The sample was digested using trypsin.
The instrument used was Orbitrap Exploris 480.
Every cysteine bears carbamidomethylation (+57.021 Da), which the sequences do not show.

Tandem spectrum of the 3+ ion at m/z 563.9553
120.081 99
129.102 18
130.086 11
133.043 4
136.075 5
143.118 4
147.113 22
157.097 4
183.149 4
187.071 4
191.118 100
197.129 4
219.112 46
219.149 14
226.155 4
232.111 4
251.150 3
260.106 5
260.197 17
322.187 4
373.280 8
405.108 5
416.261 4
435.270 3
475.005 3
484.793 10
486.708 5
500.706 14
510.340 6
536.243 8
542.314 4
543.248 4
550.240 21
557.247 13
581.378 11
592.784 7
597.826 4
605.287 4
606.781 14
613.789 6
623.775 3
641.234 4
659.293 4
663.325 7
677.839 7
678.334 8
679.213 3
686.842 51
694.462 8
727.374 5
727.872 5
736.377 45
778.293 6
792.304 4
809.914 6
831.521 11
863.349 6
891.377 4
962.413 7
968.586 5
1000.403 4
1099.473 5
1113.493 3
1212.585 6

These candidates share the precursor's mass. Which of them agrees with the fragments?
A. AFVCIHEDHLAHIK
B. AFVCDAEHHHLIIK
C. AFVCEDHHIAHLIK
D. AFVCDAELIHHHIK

Candidate C, AFVCEDHHIAHLIK. The counts of b and y ions that match are 8 for A, 8 for B, 15 for C and 6 for D.

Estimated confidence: 99%
Assignments:
a2: 191.118
immonium F: 120.081
y11²⁺: 686.842
b2: 219.112
y12²⁺: 736.377
y1: 147.113
y1-H2O: 129.102
y2: 260.197
y7: 831.521
y1-NH3: 130.086
y5: 581.378
y8²⁺: 484.793
y6: 694.462
y11-NH3²⁺: 678.334
y3: 373.280
y11-H2O²⁺: 677.839
y13²⁺: 809.914
y4: 510.340
int CED: 405.108
y8: 968.586
y12-H2O²⁺+i: 727.872
int VC: 260.106
y12-H2O²⁺: 727.374
int HIA: 322.187
immonium C(cam): 133.043
y10-H2O²⁺: 597.826
int VC-CO: 232.111
b11²⁺: 659.293
y7²⁺: 416.261
int IAHL: 435.270
int HI: 251.150